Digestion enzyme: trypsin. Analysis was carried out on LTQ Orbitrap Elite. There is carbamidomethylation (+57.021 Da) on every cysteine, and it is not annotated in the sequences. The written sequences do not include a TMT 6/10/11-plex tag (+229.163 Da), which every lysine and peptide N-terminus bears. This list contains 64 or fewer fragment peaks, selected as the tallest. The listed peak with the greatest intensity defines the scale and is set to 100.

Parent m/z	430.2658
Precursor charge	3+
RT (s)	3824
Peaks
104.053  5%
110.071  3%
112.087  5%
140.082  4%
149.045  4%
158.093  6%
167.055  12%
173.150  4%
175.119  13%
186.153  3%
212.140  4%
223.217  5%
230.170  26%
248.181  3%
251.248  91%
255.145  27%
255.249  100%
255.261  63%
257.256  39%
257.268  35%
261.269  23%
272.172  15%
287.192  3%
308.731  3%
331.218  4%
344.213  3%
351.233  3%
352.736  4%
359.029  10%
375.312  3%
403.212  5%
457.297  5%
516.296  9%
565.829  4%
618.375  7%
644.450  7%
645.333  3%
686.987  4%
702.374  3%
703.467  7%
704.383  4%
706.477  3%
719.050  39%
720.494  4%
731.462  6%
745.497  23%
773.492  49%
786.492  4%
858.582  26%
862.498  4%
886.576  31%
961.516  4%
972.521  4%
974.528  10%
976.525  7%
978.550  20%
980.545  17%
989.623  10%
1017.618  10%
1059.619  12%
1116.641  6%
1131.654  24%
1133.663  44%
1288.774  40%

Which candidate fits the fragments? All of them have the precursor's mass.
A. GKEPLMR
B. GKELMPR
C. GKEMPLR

Candidate B: GKELMPR. Matches (b and y ions) = 6 for A, 10 for B and 6 for C.

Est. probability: 99%
Peaks accounted for: 104.053 is imm. M | 112.087 is imm. R-17 | 158.093 is y1-17 | 175.119 is y1 | 230.170 is whole tag | 255.145 is y2-17 | 272.172 is y2 | 287.192 is b1 | 403.212 is y3 | 516.296 is y4 | 644.450 is b2 | 645.333 is y5 | 745.497 is a3 | 773.492 is b3 | 858.582 is a4 | 886.576 is b4 | 989.623 is a5 | 1017.618 is b5 | 1288.774 is precursor